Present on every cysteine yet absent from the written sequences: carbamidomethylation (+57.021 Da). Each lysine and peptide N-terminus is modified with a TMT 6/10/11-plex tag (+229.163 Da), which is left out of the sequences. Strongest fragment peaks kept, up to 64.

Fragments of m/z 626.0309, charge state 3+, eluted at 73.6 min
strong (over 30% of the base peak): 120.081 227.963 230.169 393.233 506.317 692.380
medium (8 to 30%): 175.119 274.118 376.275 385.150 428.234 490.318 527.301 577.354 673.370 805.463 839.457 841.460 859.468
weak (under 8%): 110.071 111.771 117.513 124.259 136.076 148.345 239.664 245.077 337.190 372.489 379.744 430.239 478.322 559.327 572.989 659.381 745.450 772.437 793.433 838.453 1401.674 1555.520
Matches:
1) ESLNVSIVDSINK	98%
Formula: C76[13C]8H144N18[15N]2O27
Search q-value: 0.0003
Peak assignments: {"230.169": "tag ion", "376.275": "y1", "428.234": "b2-H2O", "490.318": "y2", "559.327": "b3", "659.381": "y10++", "673.370": "b4", "772.437": "b5", "805.463": "y5", "841.460": "b6-H2O", "859.468": "b6"}

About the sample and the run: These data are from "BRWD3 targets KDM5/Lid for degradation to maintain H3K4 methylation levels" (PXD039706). Organism: Drosophila melanogaster. Conditions of this sample: material: embryos; time: 18-24 h after egg laying; extract: anti-HA immunoprecipitation; mixed conditions: BRWD3-HA IP and Oregon-R control IP, 3 replicates each. Peptides were generated by digestion with trypsin. The spectra come from Orbitrap Fusion, and fragmentation was by HCD.